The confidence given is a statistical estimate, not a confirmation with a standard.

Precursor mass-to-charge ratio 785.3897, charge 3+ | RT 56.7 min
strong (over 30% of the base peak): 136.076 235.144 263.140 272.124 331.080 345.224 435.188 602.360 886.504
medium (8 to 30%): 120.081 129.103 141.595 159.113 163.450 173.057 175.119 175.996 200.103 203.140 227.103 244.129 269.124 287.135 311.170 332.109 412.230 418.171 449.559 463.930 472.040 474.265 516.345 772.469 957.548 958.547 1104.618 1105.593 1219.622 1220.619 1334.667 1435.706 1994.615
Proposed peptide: DGVYVAQSVTDDFANGIKEGLR
Probability correct: 99%
Modified residues: none; Intensity explained: 74%; Backbone bonds with an ion: 13 of 21
Ion assignments: 272.124 (b3), 136.076 (imm(Y)), 235.144 (int VY-CO), 345.224 (y3), 263.140 (int VY), 886.504 (y8), 602.360 (y5), 435.188 (b4), 244.129 (a3), 269.124 (int AQS-H2O), 1104.618 (y10), 175.119 (y1), 1435.706 (y13), 772.469 (y7), 120.081 (imm(F)), 200.103 (int AQ), 287.135 (int AQS), 958.547 (y9 isotope), 957.548 (y9), 474.265 (y4), 173.057 (b2), 332.109 (int TDD), 1334.667 (y12)

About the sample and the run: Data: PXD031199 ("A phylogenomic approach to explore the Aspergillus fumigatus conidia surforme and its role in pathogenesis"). The sample: material: conidial surface peptides (trypsin shaving); medium: potato dextrose agar. Proteolysis: trypsin. Mass spectrometer used: Q Exactive HF.